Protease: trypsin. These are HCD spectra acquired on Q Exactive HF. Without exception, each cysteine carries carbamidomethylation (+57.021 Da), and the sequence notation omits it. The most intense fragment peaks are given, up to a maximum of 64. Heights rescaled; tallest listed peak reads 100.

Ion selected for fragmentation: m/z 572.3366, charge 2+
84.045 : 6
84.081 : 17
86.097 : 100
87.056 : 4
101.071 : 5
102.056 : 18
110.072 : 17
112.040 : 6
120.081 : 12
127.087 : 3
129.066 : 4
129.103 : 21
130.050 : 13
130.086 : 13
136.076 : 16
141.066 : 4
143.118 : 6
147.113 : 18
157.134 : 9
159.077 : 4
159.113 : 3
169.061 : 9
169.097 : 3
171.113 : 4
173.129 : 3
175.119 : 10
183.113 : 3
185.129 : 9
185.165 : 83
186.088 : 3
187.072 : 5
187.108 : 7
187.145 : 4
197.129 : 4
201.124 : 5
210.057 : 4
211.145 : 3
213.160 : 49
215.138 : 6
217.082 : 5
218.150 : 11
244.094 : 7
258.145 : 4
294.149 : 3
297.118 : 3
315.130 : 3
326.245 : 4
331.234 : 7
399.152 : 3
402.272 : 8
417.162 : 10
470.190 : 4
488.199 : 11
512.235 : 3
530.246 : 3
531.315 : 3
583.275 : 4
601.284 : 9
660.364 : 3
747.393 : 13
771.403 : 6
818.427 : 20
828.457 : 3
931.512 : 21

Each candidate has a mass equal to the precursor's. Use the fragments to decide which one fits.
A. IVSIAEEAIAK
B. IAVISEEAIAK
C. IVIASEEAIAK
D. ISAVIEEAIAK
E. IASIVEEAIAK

Answer: C
Ion matches (b and y): 8 for A, 8 for B, 11 for C, 7 for D and 7 for E.

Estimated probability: 99%
What each peak is:
y1: 147.113
y2: 218.150
y3: 331.234
y4: 402.272
y5: 531.315
y6: 660.364
y7: 747.393
y8: 818.427
y9: 931.512
b2: 213.160
b3: 326.245
y1-18: 129.103
y1-17: 130.086
y2-17: 201.124
a2: 185.165
internal AS-18: 141.066
internal IA-28: 157.134
internal AS: 159.077
internal IA: 185.129
internal SE: 217.082
internal ASEE: 417.162
imm. E-18: 84.045
imm. K-17: 84.081
imm. L/I: 86.097
imm. E: 102.056